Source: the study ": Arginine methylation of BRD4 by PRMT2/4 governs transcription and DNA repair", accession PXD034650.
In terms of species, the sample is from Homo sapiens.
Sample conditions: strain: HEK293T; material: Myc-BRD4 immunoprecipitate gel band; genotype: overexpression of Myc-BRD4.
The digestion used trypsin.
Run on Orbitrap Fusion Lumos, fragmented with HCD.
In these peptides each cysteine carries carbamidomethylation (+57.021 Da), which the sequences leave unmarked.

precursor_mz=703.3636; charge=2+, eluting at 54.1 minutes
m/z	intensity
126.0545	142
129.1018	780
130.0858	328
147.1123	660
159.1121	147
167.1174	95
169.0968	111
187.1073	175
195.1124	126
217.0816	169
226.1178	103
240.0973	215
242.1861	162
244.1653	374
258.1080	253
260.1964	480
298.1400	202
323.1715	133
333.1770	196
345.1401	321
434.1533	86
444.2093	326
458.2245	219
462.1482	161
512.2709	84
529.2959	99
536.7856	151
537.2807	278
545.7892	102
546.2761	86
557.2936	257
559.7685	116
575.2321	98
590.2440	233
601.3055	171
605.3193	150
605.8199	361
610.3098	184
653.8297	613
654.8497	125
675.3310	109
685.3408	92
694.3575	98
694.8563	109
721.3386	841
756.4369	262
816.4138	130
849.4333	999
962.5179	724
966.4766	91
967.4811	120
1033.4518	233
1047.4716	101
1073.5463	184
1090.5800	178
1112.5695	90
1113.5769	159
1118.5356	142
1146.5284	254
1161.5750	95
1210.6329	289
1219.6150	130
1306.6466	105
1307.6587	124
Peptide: VSEQLQAKM[+15.9949]PMK (leaning, 65%) / VSEQLQAKMPM[+15.9949]K (doubtful, 35%)
Source protein: G2/mitotic-specific cyclin-B1 (CCNB1, P14635)
Location: 52-63
Measured neutral mass: 1404.713 Da
Ion assignments for the first candidate: 129.1018 -> y1-18, 130.0858 -> y1-17, 147.1123 -> y1, 159.1121 -> a2, 169.0968 -> b2-18, 187.1073 -> b2, 217.0816 -> SE internal, 240.0973 -> EQ-18 internal, 258.1080 -> EQ internal, 298.1400 -> b3-18, 345.1401 -> SEQ internal, 444.2093 -> b4, 458.2245 -> SEQL internal, 529.2959 -> a5, 537.2807 -> y9-17^2+, 545.7892 -> y9^2+, 557.2936 -> b5, 601.3055 -> y10-18^2+, 610.3098 -> y10^2+, 653.8297 -> y11^2+, 685.3408 -> b6, 694.3575 -> prec-18^2+, 694.8563 -> prec-17^2+, 849.4333 -> y7, 962.5179 -> y8, 1073.5463 -> y9-17, 1090.5800 -> y9, 1219.6150 -> y10, 1306.6466 -> y11, 1307.6587 -> y11 13C